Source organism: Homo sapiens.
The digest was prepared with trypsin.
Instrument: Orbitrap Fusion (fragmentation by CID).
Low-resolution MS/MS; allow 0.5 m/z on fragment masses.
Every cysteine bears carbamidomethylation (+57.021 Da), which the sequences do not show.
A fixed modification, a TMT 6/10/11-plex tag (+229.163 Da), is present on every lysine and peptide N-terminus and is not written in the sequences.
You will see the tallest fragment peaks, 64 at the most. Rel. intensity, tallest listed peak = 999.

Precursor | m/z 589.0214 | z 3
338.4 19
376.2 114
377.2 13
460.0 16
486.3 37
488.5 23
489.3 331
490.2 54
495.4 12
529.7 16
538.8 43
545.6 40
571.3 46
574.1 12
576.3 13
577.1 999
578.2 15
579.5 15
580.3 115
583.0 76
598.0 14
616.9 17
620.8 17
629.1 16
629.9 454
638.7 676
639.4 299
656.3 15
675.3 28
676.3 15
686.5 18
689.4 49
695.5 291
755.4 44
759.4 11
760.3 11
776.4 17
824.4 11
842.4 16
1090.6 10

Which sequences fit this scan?
#1 SEPLVSFSTVLK (confidence 99%)

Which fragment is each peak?
376.2 [y1]; 489.3 [y2]; 689.4 [y4]; 755.4 [b5]; 842.4 [b6]; 538.8 [b8^2]; 638.7 [b10^2]; 695.5 [b11^2]; 571.3 [y3-17]; 486.3 [b7-18^2]; 580.3 [b9-18^2]; 629.9 [b10-18^2]; 583.0 [prec-18^3]; 377.2 [y1+i]; 490.2 [y2+i]

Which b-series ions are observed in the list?
b5, b6, b8, b10 and b11.

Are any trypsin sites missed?
No missed sites.